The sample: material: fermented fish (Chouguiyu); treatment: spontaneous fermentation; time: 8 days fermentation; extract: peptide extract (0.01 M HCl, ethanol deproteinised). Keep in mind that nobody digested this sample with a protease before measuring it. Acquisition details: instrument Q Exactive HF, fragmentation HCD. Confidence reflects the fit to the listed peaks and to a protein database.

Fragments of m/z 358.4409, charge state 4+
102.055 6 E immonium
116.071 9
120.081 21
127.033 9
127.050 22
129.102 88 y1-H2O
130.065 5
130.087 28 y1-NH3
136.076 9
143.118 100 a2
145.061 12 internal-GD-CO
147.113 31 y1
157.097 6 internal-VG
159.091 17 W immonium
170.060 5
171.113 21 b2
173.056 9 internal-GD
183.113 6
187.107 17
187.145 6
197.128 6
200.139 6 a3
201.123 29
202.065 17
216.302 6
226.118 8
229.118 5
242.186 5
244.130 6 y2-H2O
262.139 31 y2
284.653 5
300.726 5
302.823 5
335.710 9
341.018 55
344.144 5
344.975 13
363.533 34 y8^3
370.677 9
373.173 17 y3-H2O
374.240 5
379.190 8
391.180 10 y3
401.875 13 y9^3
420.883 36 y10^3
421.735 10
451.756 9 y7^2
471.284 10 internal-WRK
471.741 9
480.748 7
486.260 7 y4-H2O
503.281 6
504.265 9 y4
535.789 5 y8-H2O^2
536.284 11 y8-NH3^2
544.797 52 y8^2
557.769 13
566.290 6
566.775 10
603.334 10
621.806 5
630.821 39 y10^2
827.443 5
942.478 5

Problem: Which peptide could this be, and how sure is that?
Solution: {"AVGDWRKNIEDK": "confident, 99%"}

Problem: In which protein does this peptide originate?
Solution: Troponin I (B9VJM2), residues 150 to 161.

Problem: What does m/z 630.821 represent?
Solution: What appears at m/z 630.821 is y10^2, namely the last 10 residues (GDWRKNIEDK), charge 2+.

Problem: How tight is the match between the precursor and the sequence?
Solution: Theoretical m/z 358.4401; mass error +2.2 ppm.